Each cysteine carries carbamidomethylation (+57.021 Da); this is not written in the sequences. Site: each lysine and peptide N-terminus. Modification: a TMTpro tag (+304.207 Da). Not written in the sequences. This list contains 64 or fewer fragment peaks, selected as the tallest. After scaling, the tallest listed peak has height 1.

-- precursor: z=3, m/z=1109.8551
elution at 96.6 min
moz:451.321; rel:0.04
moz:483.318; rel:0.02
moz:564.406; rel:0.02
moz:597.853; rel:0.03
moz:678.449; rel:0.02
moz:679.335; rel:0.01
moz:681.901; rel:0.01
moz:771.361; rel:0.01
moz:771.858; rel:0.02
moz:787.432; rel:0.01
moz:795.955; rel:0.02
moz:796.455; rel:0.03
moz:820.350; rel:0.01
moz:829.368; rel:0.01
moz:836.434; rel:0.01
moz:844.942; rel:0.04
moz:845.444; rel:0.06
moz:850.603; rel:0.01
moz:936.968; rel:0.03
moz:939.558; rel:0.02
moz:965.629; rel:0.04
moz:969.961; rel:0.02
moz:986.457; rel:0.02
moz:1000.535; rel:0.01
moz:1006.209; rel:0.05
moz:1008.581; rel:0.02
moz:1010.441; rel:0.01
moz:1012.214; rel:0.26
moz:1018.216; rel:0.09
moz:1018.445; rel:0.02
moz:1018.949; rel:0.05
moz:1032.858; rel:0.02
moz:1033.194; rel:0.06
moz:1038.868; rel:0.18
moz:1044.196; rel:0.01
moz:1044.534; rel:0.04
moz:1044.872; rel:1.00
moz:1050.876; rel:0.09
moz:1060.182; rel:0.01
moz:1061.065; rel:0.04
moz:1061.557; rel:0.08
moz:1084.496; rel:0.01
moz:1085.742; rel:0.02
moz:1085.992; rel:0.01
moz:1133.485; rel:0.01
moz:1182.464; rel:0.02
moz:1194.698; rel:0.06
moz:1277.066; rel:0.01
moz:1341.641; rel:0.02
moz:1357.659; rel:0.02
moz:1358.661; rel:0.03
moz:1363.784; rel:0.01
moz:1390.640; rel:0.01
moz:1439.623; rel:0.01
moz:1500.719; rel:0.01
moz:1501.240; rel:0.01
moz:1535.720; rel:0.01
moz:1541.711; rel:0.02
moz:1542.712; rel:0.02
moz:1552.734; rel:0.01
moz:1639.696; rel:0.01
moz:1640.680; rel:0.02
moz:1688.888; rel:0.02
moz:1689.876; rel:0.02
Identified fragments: y1 (451.321); b3^2 (483.318); y2 (564.406); b5^2 (597.853); y3 (678.449); y8^2 (679.335); b7-98^2 (681.901); y10-98^2 (771.361); y10-98^2 isotope (771.858); b8^2 (787.432); b9-98^2 (795.955); b9-98^2 isotope (796.455); y10^2 (820.350); b9-17^2 (836.434); b9^2 (844.942); b9^2 isotope (845.444); b2 (850.603); b11-98^2 (936.968); y5 (939.558); b3 (965.629); y6-98 (1008.581); y14-98^2 (1018.445); b5 (1194.698); y8 (1357.659); y8 isotope (1358.661); y10-98 (1541.711); y10-98 isotope (1542.712); y10 (1639.696); b9 (1688.888)
Interpretation: IKDNDS[Phospho]VIDS[Phospho]DNHS[Phospho]FNNLK, highly likely, 95%
Molecular formula: C115[13C]21H221N30[15N]6O53P3
Calculated mass: 3326.5444 Da
Organism: Plasmodium falciparum
Stretches of unproven order: I1-K2, N4-D5, S6-I8, S10-D11, N12-S14, F15-N16

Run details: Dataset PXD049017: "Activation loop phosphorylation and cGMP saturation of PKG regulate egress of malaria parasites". The sample under study is from Plasmodium falciparum 3D7. Experimental condition: strain: 3D7; material: schizonts; treatment: compound 2 for 2 h then washout for 15 min; extract: phosphopeptides (SMOAC TiO2 and Fe-NTA), high pH reversed-phase fraction; tmt mix: PKG-GFP control, pkg T695A and pkg T695E lines (rapamycin treated), 3 biological x 2 technical replicates; fraction: 4. The peptides result from digestion with trypsin. The instrument was Orbitrap Eclipse, and the fragmentation method was CID.